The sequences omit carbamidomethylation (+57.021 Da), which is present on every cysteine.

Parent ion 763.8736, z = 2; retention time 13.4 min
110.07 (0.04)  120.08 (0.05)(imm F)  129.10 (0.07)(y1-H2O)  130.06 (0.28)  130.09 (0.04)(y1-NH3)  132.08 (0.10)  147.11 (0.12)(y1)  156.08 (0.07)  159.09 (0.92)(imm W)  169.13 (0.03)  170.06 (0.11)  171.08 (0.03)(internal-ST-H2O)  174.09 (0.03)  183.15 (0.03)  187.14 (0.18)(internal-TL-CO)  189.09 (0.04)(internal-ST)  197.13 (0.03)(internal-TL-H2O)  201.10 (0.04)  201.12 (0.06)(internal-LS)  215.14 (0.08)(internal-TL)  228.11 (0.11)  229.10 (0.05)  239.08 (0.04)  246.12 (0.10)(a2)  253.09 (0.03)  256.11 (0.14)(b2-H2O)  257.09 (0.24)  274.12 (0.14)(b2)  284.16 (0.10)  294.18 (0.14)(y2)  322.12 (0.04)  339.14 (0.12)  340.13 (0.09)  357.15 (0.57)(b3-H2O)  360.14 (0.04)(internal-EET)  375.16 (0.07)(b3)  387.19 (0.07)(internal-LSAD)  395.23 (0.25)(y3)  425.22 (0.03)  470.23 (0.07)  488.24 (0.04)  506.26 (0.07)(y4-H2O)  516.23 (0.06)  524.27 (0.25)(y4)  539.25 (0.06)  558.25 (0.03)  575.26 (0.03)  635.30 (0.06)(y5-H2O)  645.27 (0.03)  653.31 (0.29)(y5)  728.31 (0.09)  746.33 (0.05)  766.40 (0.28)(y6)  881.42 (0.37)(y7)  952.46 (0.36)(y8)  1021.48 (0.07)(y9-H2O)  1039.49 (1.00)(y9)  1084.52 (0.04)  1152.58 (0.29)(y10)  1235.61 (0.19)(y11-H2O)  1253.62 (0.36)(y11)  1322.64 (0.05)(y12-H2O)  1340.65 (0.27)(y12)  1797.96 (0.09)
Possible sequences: {"WSTLSADIEETFK": "99%"}
Mods: none
Formula: C69H103N15O24
Explained intensity: 76%
Observed mass: 1525.733 Da

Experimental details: The proteins were cleaved with trypsin. MS instrument: Orbitrap Fusion Lumos.